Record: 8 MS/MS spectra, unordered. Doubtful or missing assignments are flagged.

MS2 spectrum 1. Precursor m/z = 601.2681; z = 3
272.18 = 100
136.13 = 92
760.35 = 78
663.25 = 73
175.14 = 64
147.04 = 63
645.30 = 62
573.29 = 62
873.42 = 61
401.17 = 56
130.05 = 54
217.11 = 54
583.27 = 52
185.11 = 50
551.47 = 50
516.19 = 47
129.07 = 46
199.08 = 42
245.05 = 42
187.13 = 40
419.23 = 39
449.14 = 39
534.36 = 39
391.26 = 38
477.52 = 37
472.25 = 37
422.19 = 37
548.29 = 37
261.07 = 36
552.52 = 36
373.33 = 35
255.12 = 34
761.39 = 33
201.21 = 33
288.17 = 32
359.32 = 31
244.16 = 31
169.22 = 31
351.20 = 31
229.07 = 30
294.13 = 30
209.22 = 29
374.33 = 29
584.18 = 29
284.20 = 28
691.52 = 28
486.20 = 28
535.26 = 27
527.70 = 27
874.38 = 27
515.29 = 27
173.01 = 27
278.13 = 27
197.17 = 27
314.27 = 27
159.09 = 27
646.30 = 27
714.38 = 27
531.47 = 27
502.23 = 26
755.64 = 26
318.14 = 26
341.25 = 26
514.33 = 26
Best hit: VTSPTT[Phospho]YVLDEDEPR - 35%; else VTS[Phospho]PTTYVLDEDEPR - 35%; else VTSPT[Phospho]TYVLDEDEPR - 15%; else VTSPTTY[Phospho]VLDEDEPR - 10%
Same sequence; the site is what is uncertain.
Taxon: Mus musculus
Ion assignments (best match):
272.18 = 100 = y2
136.13 = 92 = imm. Y
760.35 = 78 = y6
663.25 = 73 = n/a
175.14 = 64 = y1
147.04 = 63 = n/a
645.30 = 62 = y5
573.29 = 62 = n/a
873.42 = 61 = y7
401.17 = 56 = y3
130.05 = 54 = n/a
217.11 = 54 = n/a
583.27 = 52 = n/a
185.11 = 50 = n/a
551.47 = 50 = n/a
516.19 = 47 = y4
129.07 = 46 = n/a
199.08 = 42 = n/a
245.05 = 42 = n/a
187.13 = 40 = n/a
419.23 = 39 = n/a
449.14 = 39 = n/a
534.36 = 39 = n/a
391.26 = 38 = n/a
477.52 = 37 = n/a
472.25 = 37 = n/a
422.19 = 37 = n/a
548.29 = 37 = n/a
261.07 = 36 = n/a
552.52 = 36 = n/a
373.33 = 35 = n/a
255.12 = 34 = n/a
761.39 = 33 = y6 isotope
201.21 = 33 = b2 or y3^2+
288.17 = 32 = b3
359.32 = 31 = n/a
244.16 = 31 = n/a
169.22 = 31 = n/a
351.20 = 31 = n/a
229.07 = 30 = n/a
294.13 = 30 = n/a
209.22 = 29 = n/a
374.33 = 29 = n/a
584.18 = 29 = n/a
284.20 = 28 = n/a
691.52 = 28 = n/a
486.20 = 28 = b5
535.26 = 27 = n/a
527.70 = 27 = n/a
874.38 = 27 = y7 isotope
515.29 = 27 = n/a
173.01 = 27 = n/a
278.13 = 27 = n/a
197.17 = 27 = n/a
314.27 = 27 = n/a
159.09 = 27 = n/a
646.30 = 27 = y5 isotope
714.38 = 27 = n/a
531.47 = 27 = n/a
502.23 = 26 = n/a
755.64 = 26 = n/a
318.14 = 26 = n/a
341.25 = 26 = n/a
514.33 = 26 = n/a

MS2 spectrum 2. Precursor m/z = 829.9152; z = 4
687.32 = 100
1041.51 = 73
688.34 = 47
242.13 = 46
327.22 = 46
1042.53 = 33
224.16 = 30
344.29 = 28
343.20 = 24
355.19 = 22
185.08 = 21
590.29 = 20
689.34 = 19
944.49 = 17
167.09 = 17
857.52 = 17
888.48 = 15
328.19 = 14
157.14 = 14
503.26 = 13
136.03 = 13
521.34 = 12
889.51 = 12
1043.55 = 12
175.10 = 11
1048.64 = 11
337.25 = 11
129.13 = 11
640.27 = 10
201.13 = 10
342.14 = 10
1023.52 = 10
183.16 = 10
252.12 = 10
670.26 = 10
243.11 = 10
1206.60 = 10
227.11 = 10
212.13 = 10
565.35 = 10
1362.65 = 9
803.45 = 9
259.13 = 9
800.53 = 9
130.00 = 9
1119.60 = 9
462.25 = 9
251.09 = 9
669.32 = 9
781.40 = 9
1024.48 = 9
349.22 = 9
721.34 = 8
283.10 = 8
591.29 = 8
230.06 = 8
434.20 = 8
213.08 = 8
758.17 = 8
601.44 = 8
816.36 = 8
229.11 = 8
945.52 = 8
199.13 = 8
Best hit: no reliable match

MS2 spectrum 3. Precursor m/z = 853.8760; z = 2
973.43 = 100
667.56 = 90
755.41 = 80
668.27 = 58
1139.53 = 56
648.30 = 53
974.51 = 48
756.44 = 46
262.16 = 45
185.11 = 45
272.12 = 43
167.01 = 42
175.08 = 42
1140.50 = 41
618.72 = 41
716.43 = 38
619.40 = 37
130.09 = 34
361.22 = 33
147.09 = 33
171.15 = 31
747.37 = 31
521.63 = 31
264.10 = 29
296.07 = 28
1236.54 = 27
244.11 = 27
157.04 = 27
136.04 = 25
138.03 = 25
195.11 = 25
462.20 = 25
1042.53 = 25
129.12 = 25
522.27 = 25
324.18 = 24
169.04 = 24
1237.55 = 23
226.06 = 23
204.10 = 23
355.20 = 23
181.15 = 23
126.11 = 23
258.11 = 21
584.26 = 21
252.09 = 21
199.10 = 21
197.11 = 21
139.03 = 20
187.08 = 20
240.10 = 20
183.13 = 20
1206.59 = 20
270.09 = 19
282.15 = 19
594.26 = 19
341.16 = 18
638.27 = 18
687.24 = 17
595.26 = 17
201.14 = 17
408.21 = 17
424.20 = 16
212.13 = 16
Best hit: STSPPPS[Phospho]PEVWAESR - 99%
Chemical formula: C71H108N19O28P; Taxon: Mus musculus
Ion assignments:
973.43 = 100 = y8
667.56 = 90 = n/a
755.41 = 80 = n/a
668.27 = 58 = y11^2+
1139.53 = 56 = y10-H3PO4
648.30 = 53 = y5
974.51 = 48 = y8 isotope
756.44 = 46 = n/a
262.16 = 45 = y2
185.11 = 45 = n/a
272.12 = 43 = n/a
167.01 = 42 = n/a
175.08 = 42 = y1
1140.50 = 41 = y9
618.72 = 41 = n/a
716.43 = 38 = y12^2+
619.40 = 37 = y10^2+
130.09 = 34 = n/a
361.22 = 33 = n/a
147.09 = 33 = n/a
171.15 = 31 = b2-H2O
747.37 = 31 = y6
521.63 = 31 = n/a
264.10 = 29 = n/a
296.07 = 28 = n/a
1236.54 = 27 = y11-H3PO4
244.11 = 27 = y2-H2O
157.04 = 27 = y1-H2O
136.04 = 25 = n/a
138.03 = 25 = n/a
195.11 = 25 = n/a
462.20 = 25 = y4
1042.53 = 25 = y9-H3PO4
129.12 = 25 = n/a
522.27 = 25 = n/a
324.18 = 24 = n/a
169.04 = 24 = n/a
1237.55 = 23 = y10
226.06 = 23 = n/a
204.10 = 23 = n/a
355.20 = 23 = b4-H2O
181.15 = 23 = n/a
126.11 = 23 = n/a
258.11 = 21 = b3-H2O
584.26 = 21 = n/a
252.09 = 21 = n/a
199.10 = 21 = n/a
197.11 = 21 = n/a
139.03 = 20 = n/a
187.08 = 20 = n/a
240.10 = 20 = n/a
183.13 = 20 = n/a
1206.59 = 20 = n/a
270.09 = 19 = n/a
282.15 = 19 = n/a
594.26 = 19 = n/a
341.16 = 18 = n/a
638.27 = 18 = n/a
687.24 = 17 = n/a
595.26 = 17 = n/a
201.14 = 17 = n/a
408.21 = 17 = n/a
424.20 = 16 = n/a
212.13 = 16 = n/a

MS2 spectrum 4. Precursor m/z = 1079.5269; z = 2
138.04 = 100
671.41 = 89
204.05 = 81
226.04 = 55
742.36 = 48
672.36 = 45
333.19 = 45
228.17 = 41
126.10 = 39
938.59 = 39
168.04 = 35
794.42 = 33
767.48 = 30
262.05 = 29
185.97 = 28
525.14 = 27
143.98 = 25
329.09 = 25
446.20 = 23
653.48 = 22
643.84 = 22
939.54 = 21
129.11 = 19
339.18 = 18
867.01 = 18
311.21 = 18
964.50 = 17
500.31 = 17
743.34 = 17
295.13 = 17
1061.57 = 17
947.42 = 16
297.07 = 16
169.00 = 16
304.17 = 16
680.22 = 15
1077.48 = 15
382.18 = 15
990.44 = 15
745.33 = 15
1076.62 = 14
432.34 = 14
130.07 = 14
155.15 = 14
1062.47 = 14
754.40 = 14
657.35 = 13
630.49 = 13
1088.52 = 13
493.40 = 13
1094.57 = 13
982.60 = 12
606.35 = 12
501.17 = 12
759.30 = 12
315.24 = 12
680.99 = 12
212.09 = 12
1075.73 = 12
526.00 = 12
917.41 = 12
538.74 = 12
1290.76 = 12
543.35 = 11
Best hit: VQTPQS[Phospho]PHQHPVAPGAIADK - 95%
Chemical formula: C91H145N28O31P; Taxon: Mus musculus
Ion assignments:
138.04 = 100 = n/a
671.41 = 89 = y7
204.05 = 81 = n/a
226.04 = 55 = n/a
742.36 = 48 = y8
672.36 = 45 = y7 isotope
333.19 = 45 = y3
228.17 = 41 = b2
126.10 = 39 = n/a
938.59 = 39 = y10
168.04 = 35 = n/a
794.42 = 33 = n/a
767.48 = 30 = n/a
262.05 = 29 = y2
185.97 = 28 = n/a
525.14 = 27 = n/a
143.98 = 25 = n/a
329.09 = 25 = b3
446.20 = 23 = y4
653.48 = 22 = n/a
643.84 = 22 = n/a
939.54 = 21 = y10 isotope
129.11 = 19 = y1-H2O
339.18 = 18 = n/a
867.01 = 18 = y16^2+
311.21 = 18 = b3-H2O
964.50 = 17 = n/a
500.31 = 17 = n/a
743.34 = 17 = y8 isotope
295.13 = 17 = n/a
1061.57 = 17 = n/a
947.42 = 16 = n/a
297.07 = 16 = n/a
169.00 = 16 = n/a
304.17 = 16 = n/a
680.22 = 15 = n/a
1077.48 = 15 = n/a
382.18 = 15 = n/a
990.44 = 15 = n/a
745.33 = 15 = n/a
1076.62 = 14 = n/a
432.34 = 14 = n/a
130.07 = 14 = n/a
155.15 = 14 = n/a
1062.47 = 14 = n/a
754.40 = 14 = n/a
657.35 = 13 = n/a
630.49 = 13 = n/a
1088.52 = 13 = n/a
493.40 = 13 = n/a
1094.57 = 13 = n/a
982.60 = 12 = n/a
606.35 = 12 = n/a
501.17 = 12 = n/a
759.30 = 12 = n/a
315.24 = 12 = n/a
680.99 = 12 = n/a
212.09 = 12 = n/a
1075.73 = 12 = n/a
526.00 = 12 = n/a
917.41 = 12 = n/a
538.74 = 12 = n/a
1290.76 = 12 = n/a
543.35 = 11 = n/a

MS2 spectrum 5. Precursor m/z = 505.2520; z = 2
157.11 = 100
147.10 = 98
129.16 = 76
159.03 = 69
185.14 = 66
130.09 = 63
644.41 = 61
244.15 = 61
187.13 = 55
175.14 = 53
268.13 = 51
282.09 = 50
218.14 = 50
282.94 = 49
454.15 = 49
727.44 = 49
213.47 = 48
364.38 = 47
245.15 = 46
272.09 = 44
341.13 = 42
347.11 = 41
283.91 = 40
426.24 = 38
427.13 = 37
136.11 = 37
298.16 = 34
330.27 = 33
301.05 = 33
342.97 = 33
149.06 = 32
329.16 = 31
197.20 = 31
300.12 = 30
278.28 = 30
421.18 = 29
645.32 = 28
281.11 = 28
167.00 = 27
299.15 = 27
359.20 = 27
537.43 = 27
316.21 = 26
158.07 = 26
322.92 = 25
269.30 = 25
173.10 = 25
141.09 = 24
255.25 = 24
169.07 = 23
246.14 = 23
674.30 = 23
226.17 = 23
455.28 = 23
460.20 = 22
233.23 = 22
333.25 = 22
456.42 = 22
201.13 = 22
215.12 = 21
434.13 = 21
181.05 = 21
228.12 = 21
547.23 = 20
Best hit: SSSLT[Phospho]LPPK - 45%; else SSS[Phospho]LTLPPK - 40%; else ALT[Phospho]PSIEAK - 5%
Taxon: Mus musculus
Ion assignments (best match):
157.11 = 100 = b2-H2O
147.10 = 98 = y1 or a2
129.16 = 76 = y1-H2O
159.03 = 69 = n/a
185.14 = 66 = n/a
130.09 = 63 = n/a
644.41 = 61 = n/a
244.15 = 61 = y2
187.13 = 55 = n/a
175.14 = 53 = b2
268.13 = 51 = n/a
282.09 = 50 = n/a
218.14 = 50 = n/a
282.94 = 49 = n/a
454.15 = 49 = y4
727.44 = 49 = n/a
213.47 = 48 = n/a
364.38 = 47 = n/a
245.15 = 46 = n/a
272.09 = 44 = n/a
341.13 = 42 = y3
347.11 = 41 = n/a
283.91 = 40 = n/a
426.24 = 38 = n/a
427.13 = 37 = n/a
136.11 = 37 = n/a
298.16 = 34 = n/a
330.27 = 33 = n/a
301.05 = 33 = n/a
342.97 = 33 = n/a
149.06 = 32 = n/a
329.16 = 31 = n/a
197.20 = 31 = n/a
300.12 = 30 = n/a
278.28 = 30 = n/a
421.18 = 29 = n/a
645.32 = 28 = n/a
281.11 = 28 = n/a
167.00 = 27 = n/a
299.15 = 27 = n/a
359.20 = 27 = n/a
537.43 = 27 = y5-H3PO4
316.21 = 26 = n/a
158.07 = 26 = n/a
322.92 = 25 = n/a
269.30 = 25 = n/a
173.10 = 25 = n/a
141.09 = 24 = n/a
255.25 = 24 = n/a
169.07 = 23 = n/a
246.14 = 23 = n/a
674.30 = 23 = n/a
226.17 = 23 = y2-H2O
455.28 = 23 = n/a
460.20 = 22 = n/a
233.23 = 22 = n/a
333.25 = 22 = n/a
456.42 = 22 = n/a
201.13 = 22 = n/a
215.12 = 21 = n/a
434.13 = 21 = n/a
181.05 = 21 = n/a
228.12 = 21 = n/a
547.23 = 20 = n/a

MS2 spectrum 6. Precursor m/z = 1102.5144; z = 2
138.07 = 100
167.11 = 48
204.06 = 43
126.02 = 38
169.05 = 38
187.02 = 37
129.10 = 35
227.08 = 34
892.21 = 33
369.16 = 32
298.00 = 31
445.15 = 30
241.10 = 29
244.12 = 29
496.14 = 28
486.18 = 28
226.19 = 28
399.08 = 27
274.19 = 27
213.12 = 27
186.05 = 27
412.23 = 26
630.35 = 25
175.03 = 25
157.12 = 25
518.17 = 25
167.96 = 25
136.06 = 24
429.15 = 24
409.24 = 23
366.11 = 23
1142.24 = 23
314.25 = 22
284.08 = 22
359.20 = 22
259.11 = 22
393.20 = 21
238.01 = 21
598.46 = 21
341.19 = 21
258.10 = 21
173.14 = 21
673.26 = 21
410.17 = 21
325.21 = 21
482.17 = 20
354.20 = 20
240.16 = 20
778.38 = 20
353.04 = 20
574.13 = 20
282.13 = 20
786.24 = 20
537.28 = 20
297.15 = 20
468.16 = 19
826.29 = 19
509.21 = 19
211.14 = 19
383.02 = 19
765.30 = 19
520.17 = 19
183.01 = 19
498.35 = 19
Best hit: unknown

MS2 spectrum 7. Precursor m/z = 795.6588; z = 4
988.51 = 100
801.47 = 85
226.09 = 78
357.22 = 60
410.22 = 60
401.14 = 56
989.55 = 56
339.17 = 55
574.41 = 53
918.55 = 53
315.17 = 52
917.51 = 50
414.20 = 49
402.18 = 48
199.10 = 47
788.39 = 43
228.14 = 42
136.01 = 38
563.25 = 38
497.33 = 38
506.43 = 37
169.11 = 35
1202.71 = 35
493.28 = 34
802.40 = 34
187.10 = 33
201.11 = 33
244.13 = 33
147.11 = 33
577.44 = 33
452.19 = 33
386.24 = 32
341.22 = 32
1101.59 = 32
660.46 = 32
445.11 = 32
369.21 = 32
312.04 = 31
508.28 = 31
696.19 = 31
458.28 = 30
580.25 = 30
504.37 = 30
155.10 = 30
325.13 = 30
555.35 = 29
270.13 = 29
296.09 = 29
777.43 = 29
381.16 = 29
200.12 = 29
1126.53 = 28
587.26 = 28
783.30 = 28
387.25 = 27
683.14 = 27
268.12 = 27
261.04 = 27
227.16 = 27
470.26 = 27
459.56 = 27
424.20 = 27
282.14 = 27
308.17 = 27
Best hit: unassigned

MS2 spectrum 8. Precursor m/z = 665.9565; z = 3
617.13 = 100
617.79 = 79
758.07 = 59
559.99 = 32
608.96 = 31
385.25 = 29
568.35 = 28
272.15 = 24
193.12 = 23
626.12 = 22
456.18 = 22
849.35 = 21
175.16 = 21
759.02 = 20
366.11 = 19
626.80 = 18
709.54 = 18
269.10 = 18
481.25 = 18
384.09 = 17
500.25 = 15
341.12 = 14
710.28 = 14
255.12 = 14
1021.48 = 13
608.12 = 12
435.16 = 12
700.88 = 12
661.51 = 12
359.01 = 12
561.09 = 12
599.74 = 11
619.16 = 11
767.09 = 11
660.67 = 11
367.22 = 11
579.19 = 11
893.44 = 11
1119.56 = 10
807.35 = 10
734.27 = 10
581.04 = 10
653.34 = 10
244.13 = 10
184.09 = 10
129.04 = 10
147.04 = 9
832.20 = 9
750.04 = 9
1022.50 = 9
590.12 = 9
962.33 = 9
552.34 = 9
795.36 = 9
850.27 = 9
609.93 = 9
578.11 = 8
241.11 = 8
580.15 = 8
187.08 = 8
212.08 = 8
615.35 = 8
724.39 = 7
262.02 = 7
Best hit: HMDPPPAPMQDRS[Phospho]PSPR - 98%
Chemical formula: C80H127N26O28PS2; Taxon: Mus musculus
Ion assignments:
617.13 = 100 = n/a
617.79 = 79 = n/a
758.07 = 59 = y14-H3PO4^2+ or y13^2+
559.99 = 32 = n/a
608.96 = 31 = b11^2+
385.25 = 29 = n/a
568.35 = 28 = n/a
272.15 = 24 = y2
193.12 = 23 = n/a
626.12 = 22 = n/a
456.18 = 22 = y4
849.35 = 21 = n/a
175.16 = 21 = y1
759.02 = 20 = n/a
366.11 = 19 = b3-H2O
626.80 = 18 = n/a
709.54 = 18 = n/a
269.10 = 18 = b2
481.25 = 18 = b4
384.09 = 17 = b3
500.25 = 15 = n/a
341.12 = 14 = n/a
710.28 = 14 = y12^2+
255.12 = 14 = y2-NH3
1021.48 = 13 = n/a
608.12 = 12 = n/a
435.16 = 12 = n/a
700.88 = 12 = n/a
661.51 = 12 = y11^2+
359.01 = 12 = n/a
561.09 = 12 = n/a
599.74 = 11 = n/a
619.16 = 11 = n/a
767.09 = 11 = n/a
660.67 = 11 = n/a
367.22 = 11 = n/a
579.19 = 11 = n/a
893.44 = 11 = n/a
1119.56 = 10 = n/a
807.35 = 10 = y14^2+
734.27 = 10 = n/a
581.04 = 10 = n/a
653.34 = 10 = n/a
244.13 = 10 = n/a
184.09 = 10 = n/a
129.04 = 10 = n/a
147.04 = 9 = n/a
832.20 = 9 = n/a
750.04 = 9 = n/a
1022.50 = 9 = n/a
590.12 = 9 = n/a
962.33 = 9 = n/a
552.34 = 9 = n/a
795.36 = 9 = n/a
850.27 = 9 = n/a
609.93 = 9 = n/a
578.11 = 8 = n/a
241.11 = 8 = a2 or b4^2+
580.15 = 8 = n/a
187.08 = 8 = n/a
212.08 = 8 = n/a
615.35 = 8 = n/a
724.39 = 7 = n/a
262.02 = 7 = n/a

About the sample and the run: Material from Mus musculus was analysed. The data come from Orbitrap Fusion Lumos. Fragment masses are of low resolution, good to about 0.5 m/z.